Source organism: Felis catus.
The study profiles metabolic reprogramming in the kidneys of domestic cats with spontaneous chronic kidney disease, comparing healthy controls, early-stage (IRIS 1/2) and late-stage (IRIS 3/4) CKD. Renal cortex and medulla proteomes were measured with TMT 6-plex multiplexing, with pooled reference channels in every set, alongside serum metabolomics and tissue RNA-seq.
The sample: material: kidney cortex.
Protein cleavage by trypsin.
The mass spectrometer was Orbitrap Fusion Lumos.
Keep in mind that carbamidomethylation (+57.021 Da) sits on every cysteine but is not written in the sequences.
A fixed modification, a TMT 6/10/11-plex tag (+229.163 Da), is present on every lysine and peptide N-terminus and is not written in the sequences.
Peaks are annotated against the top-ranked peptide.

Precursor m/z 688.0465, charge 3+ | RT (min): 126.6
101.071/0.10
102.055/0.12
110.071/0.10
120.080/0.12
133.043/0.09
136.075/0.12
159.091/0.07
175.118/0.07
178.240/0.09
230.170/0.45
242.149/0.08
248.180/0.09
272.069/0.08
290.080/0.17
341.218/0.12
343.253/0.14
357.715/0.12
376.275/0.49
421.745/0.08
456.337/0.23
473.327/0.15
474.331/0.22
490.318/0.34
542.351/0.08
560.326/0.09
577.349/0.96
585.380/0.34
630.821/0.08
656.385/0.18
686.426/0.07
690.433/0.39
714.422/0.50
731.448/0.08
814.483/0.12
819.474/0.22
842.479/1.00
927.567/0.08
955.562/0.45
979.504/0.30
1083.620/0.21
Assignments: immonium Q at 101.071 | immonium E at 102.055 | immonium C(cam) at 133.043 | tag ion at 230.170 | QL internal at 242.149 | CE-H2O internal at 272.069 | CE internal at 290.080 | b1 at 343.253 | y1 at 376.275 | b2 at 456.337 | y2 at 490.318 | y3-NH3 at 560.326 | y3 at 577.349 | b3 at 585.380 | a4 at 686.426 | y4 at 690.433 | b4 at 714.422 | a5 at 814.483 | y5 at 819.474 | b5 at 842.479 | a6 at 927.567 | b6 at 955.562 | y6 at 979.504 | b7 at 1083.620
Ranking: {"LLEEQLQCEISNK": 0.99}
Calculated monoisotopic mass: 2061.1182 Da
Mass error: -0.2 ppm
Bond coverage: 12 of 12
Protein match: Ribosome receptor lysine/proline rich domain-containing protein (KTN1, A0ABI7YP03)
Protein's organism: Felis catus
Precursor neutral mass: 2061.118 Da
Order not shown by the fragments: none